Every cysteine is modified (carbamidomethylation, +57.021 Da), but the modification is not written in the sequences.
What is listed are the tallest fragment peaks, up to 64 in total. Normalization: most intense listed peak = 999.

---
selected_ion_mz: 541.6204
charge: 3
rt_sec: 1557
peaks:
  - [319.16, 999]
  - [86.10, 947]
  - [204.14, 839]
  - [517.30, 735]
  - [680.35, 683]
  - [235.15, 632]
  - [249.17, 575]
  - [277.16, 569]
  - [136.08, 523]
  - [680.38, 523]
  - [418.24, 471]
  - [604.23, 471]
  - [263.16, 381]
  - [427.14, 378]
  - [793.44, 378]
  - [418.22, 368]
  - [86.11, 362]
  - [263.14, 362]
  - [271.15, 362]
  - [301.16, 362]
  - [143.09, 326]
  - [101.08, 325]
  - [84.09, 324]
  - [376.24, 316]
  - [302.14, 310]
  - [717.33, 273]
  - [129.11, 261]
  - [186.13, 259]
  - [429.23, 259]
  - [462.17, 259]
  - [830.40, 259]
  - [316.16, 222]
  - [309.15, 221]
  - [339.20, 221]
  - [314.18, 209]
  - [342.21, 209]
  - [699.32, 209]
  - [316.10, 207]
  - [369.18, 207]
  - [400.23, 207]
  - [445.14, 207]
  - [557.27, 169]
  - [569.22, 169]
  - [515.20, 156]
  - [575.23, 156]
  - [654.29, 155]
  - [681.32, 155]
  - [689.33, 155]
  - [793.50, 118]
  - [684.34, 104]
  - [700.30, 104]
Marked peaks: {"319.16": "y3+", "517.30": "y5+", "680.35": "y6+", "418.24": "y4+", "604.23": "b6+", "793.44": "y7+", "271.15": "b3+", "301.16": "y3-H2O+", "143.09": "b2+", "302.14": "y3-NH3+", "717.33": "b7+", "429.23": "SDLI internal", "462.17": "QMSD internal", "830.40": "b8+", "699.32": "b7-H2O+", "400.23": "y4-H2O+", "689.33": "a7+", "700.30": "b7-NH3+"}
Candidate: AAQMSDLILYVVDGK
P(correct): 99%
Monoisotopic mass: 1621.8385 Da
Share of listed intensity explained: 39%
Cleavages seen: 9 of 14
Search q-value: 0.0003
Organism: Helicobacter pylori
Measured neutral mass: 1621.839 Da
Order taken from the database: M4-D6, D13-K15

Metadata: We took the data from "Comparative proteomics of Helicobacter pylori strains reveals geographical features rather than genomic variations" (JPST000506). Experimental condition: organism: Helicobacter pylori. Digestion protease: trypsin.